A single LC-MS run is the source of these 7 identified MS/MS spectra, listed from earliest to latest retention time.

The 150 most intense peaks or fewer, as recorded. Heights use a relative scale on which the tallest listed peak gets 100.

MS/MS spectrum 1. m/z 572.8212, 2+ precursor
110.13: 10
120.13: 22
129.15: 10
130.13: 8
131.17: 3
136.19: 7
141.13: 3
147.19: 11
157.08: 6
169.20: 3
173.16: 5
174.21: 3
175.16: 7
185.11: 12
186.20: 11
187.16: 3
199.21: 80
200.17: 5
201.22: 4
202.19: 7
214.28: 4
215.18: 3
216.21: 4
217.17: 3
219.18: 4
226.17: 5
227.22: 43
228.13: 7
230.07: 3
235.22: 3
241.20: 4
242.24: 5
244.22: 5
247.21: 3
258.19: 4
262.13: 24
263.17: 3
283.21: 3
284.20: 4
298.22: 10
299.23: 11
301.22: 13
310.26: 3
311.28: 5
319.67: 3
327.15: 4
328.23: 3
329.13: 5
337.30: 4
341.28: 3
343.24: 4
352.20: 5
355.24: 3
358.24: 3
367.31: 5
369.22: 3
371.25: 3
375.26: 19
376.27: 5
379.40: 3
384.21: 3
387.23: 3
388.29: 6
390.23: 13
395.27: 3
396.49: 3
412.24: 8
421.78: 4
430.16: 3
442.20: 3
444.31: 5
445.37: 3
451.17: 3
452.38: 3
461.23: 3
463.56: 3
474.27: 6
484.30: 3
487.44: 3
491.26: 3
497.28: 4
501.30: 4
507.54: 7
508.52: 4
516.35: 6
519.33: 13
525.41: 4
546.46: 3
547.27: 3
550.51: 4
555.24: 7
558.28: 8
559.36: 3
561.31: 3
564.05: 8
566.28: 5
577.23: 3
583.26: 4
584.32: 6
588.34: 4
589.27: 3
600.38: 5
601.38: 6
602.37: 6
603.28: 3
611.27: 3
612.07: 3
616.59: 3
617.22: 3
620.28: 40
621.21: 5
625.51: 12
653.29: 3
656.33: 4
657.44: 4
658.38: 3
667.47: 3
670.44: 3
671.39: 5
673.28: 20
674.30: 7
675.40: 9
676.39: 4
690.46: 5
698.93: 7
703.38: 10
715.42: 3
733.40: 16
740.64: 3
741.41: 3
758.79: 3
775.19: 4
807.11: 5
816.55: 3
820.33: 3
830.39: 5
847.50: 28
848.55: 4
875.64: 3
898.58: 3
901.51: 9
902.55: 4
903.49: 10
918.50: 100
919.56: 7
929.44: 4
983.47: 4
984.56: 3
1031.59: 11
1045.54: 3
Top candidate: IIANLTEGASR
Est. probability: 99%
Other contenders: n/a
Mods: none | Molecular formula: C48H85N15O17 | Calculated mass: 1143.6248 Da | Matched intensity: 40% | Order not shown by the fragments: G8-A9
Fragment ions: [(175.16, "y1 +R"), (262.13, "y2 +S"), (390.23, "y4 +GA"), (519.33, "y5 +E"), (620.28, "y6 +T"), (733.40, "y7 +L"), (847.50, "y8 +N"), (918.50, "y9 +A"), (1031.59, "y10 +I"), (227.22, "b2 +II"), (298.22, "b3 +A"), (412.24, "b4 +N"), (525.41, "b5 +L"), (501.30, "y5-H2O"), (715.42, "y7-H2O"), (901.51, "y9-NH3"), (395.27, "b4-NH3"), (199.21, "a2"), (621.21, "y6 iso1"), (848.55, "y8 iso1"), (902.55, "y9-NH3 iso1"), (919.56, "y9 iso1")]

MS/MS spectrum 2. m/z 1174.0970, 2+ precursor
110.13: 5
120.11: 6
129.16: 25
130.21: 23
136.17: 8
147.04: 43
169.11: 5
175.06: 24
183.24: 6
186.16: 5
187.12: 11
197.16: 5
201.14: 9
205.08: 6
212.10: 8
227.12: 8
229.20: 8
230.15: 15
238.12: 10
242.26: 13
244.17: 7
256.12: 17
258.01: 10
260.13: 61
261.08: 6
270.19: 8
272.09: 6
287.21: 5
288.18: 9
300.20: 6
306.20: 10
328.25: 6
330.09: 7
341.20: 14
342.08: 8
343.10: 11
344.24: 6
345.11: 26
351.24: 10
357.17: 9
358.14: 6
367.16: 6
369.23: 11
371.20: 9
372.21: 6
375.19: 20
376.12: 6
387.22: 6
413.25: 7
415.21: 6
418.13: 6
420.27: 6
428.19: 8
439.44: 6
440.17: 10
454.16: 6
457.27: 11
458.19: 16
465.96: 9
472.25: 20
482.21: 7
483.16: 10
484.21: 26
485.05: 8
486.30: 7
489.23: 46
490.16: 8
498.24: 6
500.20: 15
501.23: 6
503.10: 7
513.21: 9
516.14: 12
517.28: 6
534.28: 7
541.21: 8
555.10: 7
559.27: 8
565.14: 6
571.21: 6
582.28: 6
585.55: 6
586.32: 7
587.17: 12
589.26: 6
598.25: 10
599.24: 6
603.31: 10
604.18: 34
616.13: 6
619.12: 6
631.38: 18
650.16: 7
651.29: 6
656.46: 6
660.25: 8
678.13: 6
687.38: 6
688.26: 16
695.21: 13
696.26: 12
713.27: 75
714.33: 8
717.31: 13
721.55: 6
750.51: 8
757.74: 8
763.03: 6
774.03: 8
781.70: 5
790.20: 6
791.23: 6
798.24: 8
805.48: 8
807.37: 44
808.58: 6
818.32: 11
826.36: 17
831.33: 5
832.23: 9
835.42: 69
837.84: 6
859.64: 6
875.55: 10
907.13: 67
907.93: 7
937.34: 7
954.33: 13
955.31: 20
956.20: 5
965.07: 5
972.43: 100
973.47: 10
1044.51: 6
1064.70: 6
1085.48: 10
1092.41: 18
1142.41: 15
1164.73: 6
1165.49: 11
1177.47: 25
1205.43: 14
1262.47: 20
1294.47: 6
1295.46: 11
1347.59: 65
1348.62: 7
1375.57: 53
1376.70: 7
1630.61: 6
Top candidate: RLTEMGFPC[+57.0215]IGLPGTIDNDIK
Est. probability: 99%
Other contenders: n/a
Mods: carbamidomethylation on C9 | Molecular formula: C102H167N27O32S2 | Calculated mass: 2346.1712 Da | Matched intensity: 46% | Order not shown by the fragments: R1-L2, P8-C9, P13-T15
Fragment ions: [(147.04, "y1 +K"), (260.13, "y2 +I"), (375.19, "y3 +D"), (489.23, "y4 +N"), (604.18, "y5 +D"), (717.31, "y6 +I"), (972.43, "y9 +PGT"), (1085.48, "y10 +L"), (1142.41, "y11 +G"), (270.19, "b2 +RL"), (371.20, "b3 +T"), (500.20, "b4 +E"), (631.38, "b5 +M"), (688.26, "b6 +G"), (835.42, "b7 +F"), (1092.41, "b9 +PC[+57.0215]"), (1205.43, "b10 +I"), (1262.47, "b11 +G"), (1375.57, "b12 +L"), (357.17, "y3-H2O"), (587.17, "y5-NH3"), (955.31, "y9-NH3"), (482.21, "b4-H2O"), (483.16, "b4-NH3"), (343.10, "a3"), (472.25, "a4"), (660.25, "a6"), (807.37, "a7"), (1177.47, "a10"), (1347.59, "a12"), (129.16, "a1 or y1-H2O"), (603.31, "a5 or b10^2"), (818.32, "y7 or b7-NH3"), (120.11, "immonium F"), (376.12, "y3 iso1"), (490.16, "y4 iso1"), (501.23, "b4 iso1"), (956.20, "y9-NH3 iso1"), (973.47, "y9 iso1"), (1376.70, "b12 iso1")]

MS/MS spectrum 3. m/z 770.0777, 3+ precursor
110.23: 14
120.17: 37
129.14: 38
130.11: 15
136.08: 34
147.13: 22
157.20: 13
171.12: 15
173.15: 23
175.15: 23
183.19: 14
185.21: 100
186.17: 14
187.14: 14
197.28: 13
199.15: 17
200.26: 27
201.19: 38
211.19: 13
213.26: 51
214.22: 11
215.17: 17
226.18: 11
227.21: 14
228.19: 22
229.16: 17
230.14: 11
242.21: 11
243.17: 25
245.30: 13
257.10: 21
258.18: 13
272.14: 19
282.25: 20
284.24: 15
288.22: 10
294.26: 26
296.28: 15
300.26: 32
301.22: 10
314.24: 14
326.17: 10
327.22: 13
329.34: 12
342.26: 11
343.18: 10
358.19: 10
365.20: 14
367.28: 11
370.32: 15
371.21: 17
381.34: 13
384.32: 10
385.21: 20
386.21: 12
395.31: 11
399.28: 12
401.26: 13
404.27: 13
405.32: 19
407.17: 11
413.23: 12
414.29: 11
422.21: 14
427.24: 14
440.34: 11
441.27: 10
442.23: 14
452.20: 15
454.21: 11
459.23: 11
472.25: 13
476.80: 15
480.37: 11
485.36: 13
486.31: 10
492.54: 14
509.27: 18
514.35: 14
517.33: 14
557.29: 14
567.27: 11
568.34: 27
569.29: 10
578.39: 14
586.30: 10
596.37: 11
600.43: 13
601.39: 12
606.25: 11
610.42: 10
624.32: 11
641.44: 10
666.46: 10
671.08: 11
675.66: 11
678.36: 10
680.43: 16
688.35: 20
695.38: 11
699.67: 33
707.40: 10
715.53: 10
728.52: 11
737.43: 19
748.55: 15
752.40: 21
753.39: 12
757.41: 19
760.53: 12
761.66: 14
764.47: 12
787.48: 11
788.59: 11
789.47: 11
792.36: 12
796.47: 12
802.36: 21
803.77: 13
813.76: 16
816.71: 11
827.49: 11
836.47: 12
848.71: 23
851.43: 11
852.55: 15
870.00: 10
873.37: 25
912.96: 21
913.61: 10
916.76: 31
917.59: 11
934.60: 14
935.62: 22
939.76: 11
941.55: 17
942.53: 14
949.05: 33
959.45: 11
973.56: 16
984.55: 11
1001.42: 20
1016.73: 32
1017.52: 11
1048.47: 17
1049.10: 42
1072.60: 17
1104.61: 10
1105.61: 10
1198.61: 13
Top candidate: VLSLAELKDKLDEM[+15.9949]EGVQFK
Est. probability: 99%
Other contenders: n/a
Mods: oxidation on M14 | Molecular formula: C102H170N24O34S | Calculated mass: 2307.2032 Da | Matched intensity: 17% | Order not shown by the fragments: V1-L2, A5-E6, L7-M14, G16-V17
Fragment ions: [(147.13, "y1 +K"), (294.26, "y2 +F"), (422.21, "y3 +Q"), (578.39, "y5 +GV"), (707.40, "y6 +E"), (848.71, "y14^2"), (699.67, "y18^3"), (213.26, "b2 +VL"), (300.26, "b3 +S"), (413.23, "b4 +L"), (129.14, "y1-H2O"), (185.21, "a2"), (606.25, "y10^2 or b11^2"), (120.17, "immonium F")]

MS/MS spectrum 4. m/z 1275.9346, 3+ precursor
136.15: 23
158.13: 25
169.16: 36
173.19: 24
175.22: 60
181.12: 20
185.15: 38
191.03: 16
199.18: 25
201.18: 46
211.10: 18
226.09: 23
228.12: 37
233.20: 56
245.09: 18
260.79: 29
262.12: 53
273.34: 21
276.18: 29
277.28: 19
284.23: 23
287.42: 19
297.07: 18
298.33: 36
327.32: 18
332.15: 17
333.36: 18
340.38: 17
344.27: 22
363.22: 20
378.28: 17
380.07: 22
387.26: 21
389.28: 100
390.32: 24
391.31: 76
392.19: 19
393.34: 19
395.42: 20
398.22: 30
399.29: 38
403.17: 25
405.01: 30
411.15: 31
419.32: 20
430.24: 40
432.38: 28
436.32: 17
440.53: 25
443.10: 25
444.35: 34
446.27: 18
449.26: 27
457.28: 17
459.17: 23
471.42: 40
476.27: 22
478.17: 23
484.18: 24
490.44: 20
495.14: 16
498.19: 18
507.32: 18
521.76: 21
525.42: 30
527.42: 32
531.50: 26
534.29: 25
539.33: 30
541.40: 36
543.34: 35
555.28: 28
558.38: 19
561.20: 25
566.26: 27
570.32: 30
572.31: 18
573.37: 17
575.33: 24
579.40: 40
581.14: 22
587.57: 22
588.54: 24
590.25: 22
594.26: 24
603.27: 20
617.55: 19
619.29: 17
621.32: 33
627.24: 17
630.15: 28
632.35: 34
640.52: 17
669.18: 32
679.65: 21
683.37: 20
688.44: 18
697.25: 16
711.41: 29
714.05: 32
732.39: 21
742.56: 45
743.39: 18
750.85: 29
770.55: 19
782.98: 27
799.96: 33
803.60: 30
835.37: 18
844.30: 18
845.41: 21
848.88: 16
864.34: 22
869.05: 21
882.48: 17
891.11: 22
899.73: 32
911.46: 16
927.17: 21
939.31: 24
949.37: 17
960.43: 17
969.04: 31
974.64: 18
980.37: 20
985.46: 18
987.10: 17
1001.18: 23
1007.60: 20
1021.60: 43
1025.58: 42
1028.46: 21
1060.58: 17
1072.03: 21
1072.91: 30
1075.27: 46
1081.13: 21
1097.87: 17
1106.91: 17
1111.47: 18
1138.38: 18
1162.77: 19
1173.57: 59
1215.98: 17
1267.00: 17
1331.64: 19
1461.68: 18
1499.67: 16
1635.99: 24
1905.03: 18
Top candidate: APNSEETTFDNNPESLARFSVHEHDIRDANSLGR
Est. probability: 90%
Other contenders: n/a
Mods: none | Molecular formula: C160H245N51O59 | Calculated mass: 3824.7739 Da | Matched intensity: 5% | Order not shown by the fragments: A1-P2, N3-R18, F19-R27, D28-N30, S31-G33
Fragment ions: [(175.22, "y1 +R"), (432.38, "y4 +SLG"), (732.39, "y7 +DAN"), (927.17, "y16^2"), (169.16, "b2 +AP"), (158.13, "y1-NH3"), (960.43, "b9-NH3")]

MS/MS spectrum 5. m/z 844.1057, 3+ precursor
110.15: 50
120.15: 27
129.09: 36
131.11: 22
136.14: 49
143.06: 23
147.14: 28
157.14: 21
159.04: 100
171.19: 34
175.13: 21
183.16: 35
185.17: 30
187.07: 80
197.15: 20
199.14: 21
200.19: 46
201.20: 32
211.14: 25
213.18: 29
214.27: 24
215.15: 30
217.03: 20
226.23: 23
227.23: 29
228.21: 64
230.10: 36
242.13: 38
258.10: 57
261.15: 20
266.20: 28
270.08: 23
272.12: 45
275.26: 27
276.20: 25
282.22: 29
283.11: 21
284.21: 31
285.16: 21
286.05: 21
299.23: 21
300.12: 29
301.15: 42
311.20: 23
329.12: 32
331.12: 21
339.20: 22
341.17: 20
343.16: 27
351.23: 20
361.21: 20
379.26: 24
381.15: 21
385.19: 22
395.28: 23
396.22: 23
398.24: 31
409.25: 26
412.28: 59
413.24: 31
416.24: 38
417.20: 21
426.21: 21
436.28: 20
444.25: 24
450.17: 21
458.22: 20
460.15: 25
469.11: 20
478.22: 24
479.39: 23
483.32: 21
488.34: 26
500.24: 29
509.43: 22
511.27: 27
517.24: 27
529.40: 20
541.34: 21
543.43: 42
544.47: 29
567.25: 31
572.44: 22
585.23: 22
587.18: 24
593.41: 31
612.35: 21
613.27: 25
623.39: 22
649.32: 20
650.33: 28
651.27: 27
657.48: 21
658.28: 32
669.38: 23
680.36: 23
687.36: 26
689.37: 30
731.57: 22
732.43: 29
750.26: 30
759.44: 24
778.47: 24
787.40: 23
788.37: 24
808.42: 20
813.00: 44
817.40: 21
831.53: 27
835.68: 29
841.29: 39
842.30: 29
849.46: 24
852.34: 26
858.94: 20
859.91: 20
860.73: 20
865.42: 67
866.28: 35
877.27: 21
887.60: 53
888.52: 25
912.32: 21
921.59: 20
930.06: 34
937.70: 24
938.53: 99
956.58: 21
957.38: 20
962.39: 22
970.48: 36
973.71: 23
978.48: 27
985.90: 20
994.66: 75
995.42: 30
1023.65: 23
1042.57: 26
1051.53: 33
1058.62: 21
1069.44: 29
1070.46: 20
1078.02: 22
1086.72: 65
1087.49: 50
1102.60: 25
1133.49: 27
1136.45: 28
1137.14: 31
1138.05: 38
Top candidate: SAVASAVAHQLHAAFLDGDFLHPR
Est. probability: 99%
Other contenders: n/a
Mods: none | Molecular formula: C114H172N34O32 | Calculated mass: 2529.2877 Da | Matched intensity: 14% | Order not shown by the fragments: S1-A2, A6-A8, H9-A14, L16-D17, G18-D19, F20-L21
Fragment ions: [(175.13, "y1 +R"), (272.12, "y2 +P"), (409.25, "y3 +H"), (669.38, "y5 +FL"), (841.29, "y7 +GD"), (1069.44, "y9 +LD"), (937.70, "y16^2"), (1137.14, "y21^2"), (159.04, "b2 +SA"), (258.10, "b3 +V"), (329.12, "b4 +A"), (416.24, "b5 +S"), (658.28, "b14^2"), (731.57, "b15^2 +F"), (230.10, "a3"), (110.15, "immonium H"), (1070.46, "y9 iso1")]

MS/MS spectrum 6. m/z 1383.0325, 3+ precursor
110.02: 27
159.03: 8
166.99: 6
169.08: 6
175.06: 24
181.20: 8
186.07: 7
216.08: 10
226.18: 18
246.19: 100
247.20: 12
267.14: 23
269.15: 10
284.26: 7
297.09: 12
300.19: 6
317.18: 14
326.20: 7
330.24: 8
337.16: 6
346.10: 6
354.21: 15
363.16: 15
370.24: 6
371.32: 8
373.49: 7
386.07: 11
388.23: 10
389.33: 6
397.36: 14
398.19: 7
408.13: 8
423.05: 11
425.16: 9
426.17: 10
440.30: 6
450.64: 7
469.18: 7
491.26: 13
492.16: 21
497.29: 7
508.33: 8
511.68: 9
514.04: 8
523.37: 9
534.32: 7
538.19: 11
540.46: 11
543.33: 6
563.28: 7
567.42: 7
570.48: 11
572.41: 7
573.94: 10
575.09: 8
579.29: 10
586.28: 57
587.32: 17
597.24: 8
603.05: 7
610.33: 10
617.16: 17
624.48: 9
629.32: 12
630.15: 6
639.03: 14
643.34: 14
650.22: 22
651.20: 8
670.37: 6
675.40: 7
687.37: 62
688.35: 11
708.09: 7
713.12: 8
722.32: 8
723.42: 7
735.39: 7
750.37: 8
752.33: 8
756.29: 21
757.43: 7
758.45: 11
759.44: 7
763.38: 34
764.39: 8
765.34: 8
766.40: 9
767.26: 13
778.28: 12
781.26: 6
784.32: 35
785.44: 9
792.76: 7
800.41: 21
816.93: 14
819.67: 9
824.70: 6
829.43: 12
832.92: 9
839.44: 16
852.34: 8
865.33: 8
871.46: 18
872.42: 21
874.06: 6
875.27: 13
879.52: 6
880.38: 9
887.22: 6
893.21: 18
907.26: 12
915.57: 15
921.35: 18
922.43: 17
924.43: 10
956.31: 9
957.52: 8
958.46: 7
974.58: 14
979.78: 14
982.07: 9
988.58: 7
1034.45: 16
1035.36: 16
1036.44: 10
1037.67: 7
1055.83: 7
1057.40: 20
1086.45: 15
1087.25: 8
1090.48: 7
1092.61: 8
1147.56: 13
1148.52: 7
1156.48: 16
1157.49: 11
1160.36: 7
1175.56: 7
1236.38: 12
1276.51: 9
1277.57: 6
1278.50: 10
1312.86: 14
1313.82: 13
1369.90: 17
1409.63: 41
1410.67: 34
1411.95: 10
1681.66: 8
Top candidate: SQTSTAAHHLLEWVNATQPQHESALPGVVWAITPQDAR
Est. probability: 99%
Other contenders: n/a
Mods: none | Molecular formula: C183H280N54O57 | Calculated mass: 4146.0671 Da | Matched intensity: 39% | Order not shown by the fragments: S1-Q2, S4-H8, W13-A16, P19-L25, P26-V28, P34-Q35
Fragment ions: [(175.06, "y1 +R"), (246.19, "y2 +A"), (181.20, "y3^2 +D"), (586.28, "y5 +PQ"), (687.37, "y6 +T"), (800.41, "y7 +I"), (871.46, "y8 +A"), (1057.40, "y9 +W"), (1156.48, "y10 +V"), (1409.63, "y13 +PGV"), (1086.45, "y20^2"), (216.08, "b2 +SQ"), (317.18, "b3 +T"), (784.32, "b8"), (921.35, "b9 +H"), (1034.45, "b10 +L"), (1147.56, "b11 +L"), (1276.51, "b12 +E"), (639.03, "b12^2"), (874.06, "b16^2"), (924.43, "b17^2 +T"), (988.58, "b18^2 +Q"), (1369.90, "b25^2"), (670.37, "y6-NH3"), (300.19, "b3-NH3"), (767.26, "b8-NH3"), (756.29, "a8"), (110.02, "immonium H"), (159.03, "immonium W"), (587.32, "y5 iso1"), (688.35, "y6 iso1"), (785.44, "b8 iso1"), (1148.52, "b11 iso1"), (1157.49, "y10 iso1"), (1410.67, "y13 iso1")]

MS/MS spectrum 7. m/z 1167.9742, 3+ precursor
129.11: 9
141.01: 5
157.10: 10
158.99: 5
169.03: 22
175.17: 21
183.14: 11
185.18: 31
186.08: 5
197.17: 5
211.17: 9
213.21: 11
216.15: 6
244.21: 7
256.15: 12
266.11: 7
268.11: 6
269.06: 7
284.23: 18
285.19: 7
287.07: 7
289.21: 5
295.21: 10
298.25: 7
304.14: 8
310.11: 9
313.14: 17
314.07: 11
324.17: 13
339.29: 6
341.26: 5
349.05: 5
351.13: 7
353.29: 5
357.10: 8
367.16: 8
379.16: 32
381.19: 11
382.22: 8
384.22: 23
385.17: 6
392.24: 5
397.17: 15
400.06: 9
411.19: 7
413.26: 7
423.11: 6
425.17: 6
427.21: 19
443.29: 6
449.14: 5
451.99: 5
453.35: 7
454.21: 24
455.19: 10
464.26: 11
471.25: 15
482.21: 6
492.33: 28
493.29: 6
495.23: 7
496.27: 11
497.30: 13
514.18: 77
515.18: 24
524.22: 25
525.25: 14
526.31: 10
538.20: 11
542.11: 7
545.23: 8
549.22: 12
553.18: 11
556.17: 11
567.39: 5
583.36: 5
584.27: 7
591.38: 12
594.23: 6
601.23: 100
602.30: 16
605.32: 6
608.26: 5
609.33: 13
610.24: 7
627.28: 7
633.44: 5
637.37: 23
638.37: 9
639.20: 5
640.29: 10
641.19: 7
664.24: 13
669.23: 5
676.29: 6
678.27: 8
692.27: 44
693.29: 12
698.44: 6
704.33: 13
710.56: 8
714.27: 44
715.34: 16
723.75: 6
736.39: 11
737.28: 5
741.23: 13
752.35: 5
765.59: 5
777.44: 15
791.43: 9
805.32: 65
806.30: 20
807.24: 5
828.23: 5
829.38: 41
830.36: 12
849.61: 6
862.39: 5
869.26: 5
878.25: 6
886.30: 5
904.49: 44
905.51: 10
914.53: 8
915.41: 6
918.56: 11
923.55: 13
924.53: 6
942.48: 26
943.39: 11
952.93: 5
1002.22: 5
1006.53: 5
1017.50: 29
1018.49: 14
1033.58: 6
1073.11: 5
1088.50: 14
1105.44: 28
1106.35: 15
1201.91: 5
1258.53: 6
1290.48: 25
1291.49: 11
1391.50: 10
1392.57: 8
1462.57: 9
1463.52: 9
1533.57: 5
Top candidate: VIPAPLLGEIPWLGISPSQAATGQYLDLSPLER
Est. probability: 99%
Other contenders: n/a
Mods: none | Molecular formula: C162H257N39O47 | Calculated mass: 3500.8919 Da | Matched intensity: 35% | Order not shown by the fragments: V1-I2, P5-L6, G8-S16, P17-A20, G23-Q24, P30-L31
Fragment ions: [(175.17, "y1 +R"), (304.14, "y2 +E"), (514.18, "y4 +PL"), (601.23, "y5 +S"), (714.27, "y6 +L"), (829.38, "y7 +D"), (942.48, "y8 +L"), (1105.44, "y9 +Y"), (553.18, "y9^2"), (1290.48, "y11 +GQ"), (1391.50, "y12 +T"), (1462.57, "y13 +A"), (923.55, "y17^2"), (213.21, "b2 +VI"), (310.11, "b3 +P"), (381.19, "b4 +A"), (591.38, "b6 +PL"), (704.33, "b7 +L"), (287.07, "y2-NH3"), (1088.50, "y9-NH3"), (185.18, "a2"), (158.99, "immonium W"), (515.18, "y4 iso1"), (602.30, "y5 iso1"), (715.34, "y6 iso1"), (830.36, "y7 iso1"), (943.39, "y8 iso1"), (1106.35, "y9 iso1"), (1291.49, "y11 iso1"), (1392.57, "y12 iso1"), (1463.52, "y13 iso1")]

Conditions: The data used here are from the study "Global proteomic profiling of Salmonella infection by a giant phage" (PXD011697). The sample was obtained from Salmonella phage SPN3US. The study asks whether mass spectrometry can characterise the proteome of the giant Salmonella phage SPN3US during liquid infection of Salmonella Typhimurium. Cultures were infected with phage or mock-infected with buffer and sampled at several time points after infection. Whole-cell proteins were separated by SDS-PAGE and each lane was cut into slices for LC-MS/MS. Conditions of this sample: material: cells; medium: M9CA medium with glucose. Protease for the digest: trypsin. The data come from Orbitrap Fusion Lumos. Expect fragment mass errors of up to 0.5 m/z.